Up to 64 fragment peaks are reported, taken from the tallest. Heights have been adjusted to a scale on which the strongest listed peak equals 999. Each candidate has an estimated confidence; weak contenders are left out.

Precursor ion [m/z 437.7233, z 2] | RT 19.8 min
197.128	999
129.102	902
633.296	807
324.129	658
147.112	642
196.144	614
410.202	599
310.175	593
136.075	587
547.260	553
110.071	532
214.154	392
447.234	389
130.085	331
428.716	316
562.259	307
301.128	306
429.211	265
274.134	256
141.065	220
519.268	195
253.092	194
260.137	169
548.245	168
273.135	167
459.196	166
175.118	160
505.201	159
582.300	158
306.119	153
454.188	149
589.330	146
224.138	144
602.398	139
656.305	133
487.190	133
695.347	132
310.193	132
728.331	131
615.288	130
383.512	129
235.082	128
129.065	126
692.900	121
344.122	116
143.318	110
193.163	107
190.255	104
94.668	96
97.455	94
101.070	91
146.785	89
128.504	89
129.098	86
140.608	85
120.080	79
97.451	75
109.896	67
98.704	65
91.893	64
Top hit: QLADHYK
Reliability: 98%
Could also be: -
Mods: none
Chemical formula: C39H59N11O12
Precursor mass error: -2.8 ppm
Explained intensity: 63%
Bond coverage: 5 of 6
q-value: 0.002
Protein: ATPase/kinase involved in NAD metabolism-like protein (Fjoh_1586, A5FJJ4)
Species: Flavobacterium johnsoniae
Neutral mass: 873.432 Da
Ion assignments: 147.112 -> y1 +K | 310.175 -> y2 +Y | 447.234 -> y3 +H | 562.259 -> y4 +D | 633.296 -> y5 +A | 728.331 -> b6 | 129.102 -> y1-H2O | 130.085 -> y1-NH3 | 615.288 -> y5-H2O | 224.138 -> b2-H2O | 410.202 -> b4-H2O | 547.260 -> b5-H2O | 548.245 -> b5-NH3 | 274.134 -> b5-H2O 2+ | 101.070 -> a1 | 214.154 -> a2 | 428.716 -> prec-H2O 2+ | 429.211 -> prec-NH3 2+ | 253.092 -> int(DH) | 273.135 -> int(HY-CO) | 301.128 -> int(HY) | 324.129 -> int(ADH) | 487.190 -> int(ADHY) | 110.071 -> immonium H | 136.075 -> immonium Y

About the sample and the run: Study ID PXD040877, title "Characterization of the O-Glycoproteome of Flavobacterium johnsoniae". Sampled organism(s): Flavobacterium johnsoniae UW101. The sample: strain: UW101; extract: SDS-PAGE gel bands, trypsin digest. Digestion enzyme: trypsin. Instrument | Orbitrap Fusion Lumos.